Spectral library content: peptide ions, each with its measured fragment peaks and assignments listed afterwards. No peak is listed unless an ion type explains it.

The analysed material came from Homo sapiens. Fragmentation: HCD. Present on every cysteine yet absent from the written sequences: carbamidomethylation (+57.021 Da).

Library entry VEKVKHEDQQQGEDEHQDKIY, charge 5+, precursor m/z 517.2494
965.507=9.39 b8
803.406=11.34 y6
672.789=39.01 y11-NH3 2+
672.296=15.86 y11-H2O 2+
666.349=13.23 y5
617.274=100.00 y10 2+
611.317=72.90 b10 2+
602.805=25.98 b10-NH3 2+
588.760=14.79 y9 2+
579.758=9.16 y9-H2O 2+
547.287=67.63 b9 2+
538.775=15.49 b9-NH3 2+
538.282=12.10 y4
524.241=41.09 y8 2+
483.257=36.43 b8 2+
466.727=17.32 y7 2+
457.724=8.14 y7-H2O 2+
456.283=10.89 b4
407.879=32.91 b10 3+
402.204=36.55 y6 2+
382.138=9.31 int HED
365.193=21.00 b9 3+
357.214=9.65 b3
322.509=13.37 b8 3+
295.165=23.14 y2
229.119=23.95 b2
201.124=39.43 a2
187.072=12.13 int GE
182.082=48.44 y1
Match probability: 0.99